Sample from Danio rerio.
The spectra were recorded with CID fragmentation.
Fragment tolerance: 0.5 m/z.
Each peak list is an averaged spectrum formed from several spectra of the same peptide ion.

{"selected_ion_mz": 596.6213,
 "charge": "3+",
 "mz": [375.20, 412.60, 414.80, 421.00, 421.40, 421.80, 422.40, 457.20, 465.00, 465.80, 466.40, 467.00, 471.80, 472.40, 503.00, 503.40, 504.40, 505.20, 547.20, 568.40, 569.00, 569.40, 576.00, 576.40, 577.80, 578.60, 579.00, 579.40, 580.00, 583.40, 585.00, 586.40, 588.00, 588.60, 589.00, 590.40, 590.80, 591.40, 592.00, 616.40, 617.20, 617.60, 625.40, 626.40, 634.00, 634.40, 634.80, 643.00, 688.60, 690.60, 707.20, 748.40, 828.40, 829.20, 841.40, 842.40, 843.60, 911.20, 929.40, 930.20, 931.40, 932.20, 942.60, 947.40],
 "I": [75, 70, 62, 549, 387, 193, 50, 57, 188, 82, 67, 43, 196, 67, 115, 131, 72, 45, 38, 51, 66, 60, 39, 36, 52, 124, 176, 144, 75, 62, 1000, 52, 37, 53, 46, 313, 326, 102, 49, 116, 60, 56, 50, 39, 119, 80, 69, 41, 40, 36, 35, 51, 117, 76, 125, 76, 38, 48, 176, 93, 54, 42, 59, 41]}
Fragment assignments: 375.20 is y3 +SIR; 503.40 is y4 +Q; 616.40 is y5 +I; 841.40 is y7 +PQ; 421.40 is y7++; 942.60 is y8 +T; 471.80 is y8++; 947.40 is b8; 929.40 is b8-H2O; 590.80 is parent-H2O+++; 842.40 is y7 isotope
Putative peptide: EYGC(+57.02)HAQTPQIQSIR
Certainty: 0.90
PTMs: carbamidomethylation on C4
Calculated monoisotopic mass: 1786.8421 Da
Intensity explained: 24%
Cleavages seen: 5 of 14